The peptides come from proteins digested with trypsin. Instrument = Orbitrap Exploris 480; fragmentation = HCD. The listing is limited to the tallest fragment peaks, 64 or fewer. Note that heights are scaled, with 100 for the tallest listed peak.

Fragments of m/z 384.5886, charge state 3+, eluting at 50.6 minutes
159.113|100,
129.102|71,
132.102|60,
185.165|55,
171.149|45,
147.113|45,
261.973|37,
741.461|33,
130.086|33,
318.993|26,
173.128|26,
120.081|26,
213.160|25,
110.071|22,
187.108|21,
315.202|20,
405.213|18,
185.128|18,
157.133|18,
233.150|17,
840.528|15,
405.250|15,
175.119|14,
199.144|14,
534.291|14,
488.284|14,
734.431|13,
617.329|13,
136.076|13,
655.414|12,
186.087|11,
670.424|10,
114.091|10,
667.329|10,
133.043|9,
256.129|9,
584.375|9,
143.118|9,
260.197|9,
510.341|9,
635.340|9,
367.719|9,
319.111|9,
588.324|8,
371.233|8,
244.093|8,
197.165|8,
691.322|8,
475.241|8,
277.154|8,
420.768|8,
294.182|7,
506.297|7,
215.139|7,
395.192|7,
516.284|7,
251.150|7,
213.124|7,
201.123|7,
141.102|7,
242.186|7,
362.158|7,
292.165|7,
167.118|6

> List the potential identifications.
VVIVANLKPAK (very strong, 99%)

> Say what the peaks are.
147.113 [y1 +K], 315.202 [y3 +PA], 670.424 [y6 +NLK], 741.461 [y7 +A], 371.233 [y7²⁺], 840.528 [y8 +V], 420.768 [y8²⁺], 199.144 [b2 +VV], 129.102 [y1-H2O], 130.086 [y1-NH3], 201.123 [y2-NH3], 171.149 [a2]

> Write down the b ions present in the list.
b2.